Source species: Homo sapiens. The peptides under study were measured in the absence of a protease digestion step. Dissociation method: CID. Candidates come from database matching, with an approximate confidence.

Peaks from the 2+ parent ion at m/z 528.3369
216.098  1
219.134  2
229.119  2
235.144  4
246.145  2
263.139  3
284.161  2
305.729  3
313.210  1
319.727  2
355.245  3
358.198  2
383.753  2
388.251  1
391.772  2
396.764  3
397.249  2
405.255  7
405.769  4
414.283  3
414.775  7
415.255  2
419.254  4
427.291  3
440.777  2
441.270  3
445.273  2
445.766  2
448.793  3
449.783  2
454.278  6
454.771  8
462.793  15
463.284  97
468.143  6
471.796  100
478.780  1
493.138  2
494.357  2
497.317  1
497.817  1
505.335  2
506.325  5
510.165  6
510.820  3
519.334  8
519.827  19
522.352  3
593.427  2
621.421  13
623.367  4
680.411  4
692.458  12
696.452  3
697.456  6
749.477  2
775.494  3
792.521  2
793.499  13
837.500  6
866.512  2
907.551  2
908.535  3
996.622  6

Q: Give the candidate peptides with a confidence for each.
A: RRILVATNL, probability 0.99

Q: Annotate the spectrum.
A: 246.145 y2 | 313.210 b2 | 319.727 b5^2 | 355.245 b6^2 | 405.769 b7^2 | 462.793 b8^2 | 229.119 y2-NH3 | 522.352 b4-NH3 | 621.421 b5-NH3 | 692.458 b6-NH3 | 792.521 b7-H2O | 793.499 b7-NH3 | 396.764 b7-H2O^2 | 907.551 b8-NH3 | 454.278 b8-NH3^2 | 519.334 precursor-H2O^2 | 519.827 precursor-NH3^2

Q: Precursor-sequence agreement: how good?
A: The calculated m/z equals 528.3378; accordingly, the error equals -1.8 ppm.

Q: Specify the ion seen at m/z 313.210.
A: m/z 313.210: b2, the first 2 residues (RR), charge 1+.

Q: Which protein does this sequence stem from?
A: ATP-dependent RNA helicase DDX39A (DDX39A, O00148), residues 337 to 345 (shared; other genes: 1).